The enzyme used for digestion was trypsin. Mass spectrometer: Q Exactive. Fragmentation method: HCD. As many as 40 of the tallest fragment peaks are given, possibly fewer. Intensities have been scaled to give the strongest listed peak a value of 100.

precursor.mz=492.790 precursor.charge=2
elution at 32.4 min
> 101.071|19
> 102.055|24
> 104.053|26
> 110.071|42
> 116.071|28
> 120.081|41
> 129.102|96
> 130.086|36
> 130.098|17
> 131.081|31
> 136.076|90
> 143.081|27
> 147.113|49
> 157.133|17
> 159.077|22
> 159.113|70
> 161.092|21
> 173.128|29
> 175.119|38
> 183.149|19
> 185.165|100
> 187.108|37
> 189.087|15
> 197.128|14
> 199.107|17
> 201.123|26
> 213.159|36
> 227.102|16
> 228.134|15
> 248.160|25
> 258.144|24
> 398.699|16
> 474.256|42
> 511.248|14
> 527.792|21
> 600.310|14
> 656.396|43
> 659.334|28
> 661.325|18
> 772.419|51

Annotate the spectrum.
147.113 (y1); 248.160 (y2); 474.256 (y4); 659.334 (y6); 772.419 (y7); 213.159 (b2); 129.102 (y1-H2O); 130.086 (y1-NH3); 185.165 (a2); 102.055 (Imm-E)

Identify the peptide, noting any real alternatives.
#1 VIIANPETK: secure, 99%

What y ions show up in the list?
y1, y2, y4, y6 and y7.

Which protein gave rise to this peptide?
Disco-interacting protein 2 (DIP2, Q9W0S9), residues 1520 to 1528.

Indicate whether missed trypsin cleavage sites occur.
None.